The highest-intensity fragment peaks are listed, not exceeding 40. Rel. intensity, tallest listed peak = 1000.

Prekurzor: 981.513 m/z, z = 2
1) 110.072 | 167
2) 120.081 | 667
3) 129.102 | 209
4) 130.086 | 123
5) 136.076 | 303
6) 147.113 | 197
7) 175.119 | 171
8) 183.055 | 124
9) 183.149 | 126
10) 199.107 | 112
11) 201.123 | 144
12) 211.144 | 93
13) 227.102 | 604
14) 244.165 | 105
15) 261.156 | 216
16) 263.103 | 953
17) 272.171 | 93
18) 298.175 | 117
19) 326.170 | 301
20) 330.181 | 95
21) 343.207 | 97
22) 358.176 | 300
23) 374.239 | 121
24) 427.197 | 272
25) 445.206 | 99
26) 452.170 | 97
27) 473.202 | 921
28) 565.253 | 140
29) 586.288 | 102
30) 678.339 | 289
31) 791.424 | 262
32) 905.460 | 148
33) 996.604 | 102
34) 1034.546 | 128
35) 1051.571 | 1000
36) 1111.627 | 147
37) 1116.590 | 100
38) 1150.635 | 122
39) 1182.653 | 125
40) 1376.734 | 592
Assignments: immonium H = 110.072, immonium F = 120.081, y1-H2O = 129.102, y1-NH3 = 130.086, y1 = 147.113, LP-CO internal = 183.149, PE-CO internal = 199.107, LP internal = 211.144, PE internal = 227.102, y2 = 261.156, FD internal = 263.103, DLP internal = 326.170, a3 = 330.181, b3 = 358.176, y3 = 374.239, a4 = 445.206, PGHC[+57.0215] internal = 452.170, b4 = 473.202, PGHC[+57.0215]L internal = 565.253, b5 = 586.288, PGHC[+57.0215]LL internal = 678.339, y9-NH3 = 1034.546, y9 = 1051.571, y10 = 1150.635, y12 = 1376.734
Peptide: [-17.0265]-QVFDLPEVPGHC[+57.0215]LLLNK (prob. 99%)
Elemental formula: C90H140N22O25S
Calculated monoisotopic mass: 1961.0081 Da
Cleavages seen: 8 of 16
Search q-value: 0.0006
Measured neutral mass: 1961.011 Da
Residues whose order the peaks leave open: Q1-F3, P6-E7, P9-L14

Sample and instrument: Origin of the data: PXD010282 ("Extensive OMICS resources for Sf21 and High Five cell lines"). The study covers Spodoptera frugiperda and Trichoplusia ni. Conditions of this sample: strain: Sf21; material: cells; extract: tryptic peptides, high pH reversed-phase prefractionated; method: MaxQuant Andromeda peak list, HCD FTMS. Digested with trypsin. Note that fragments of known charge are reported as if singly charged.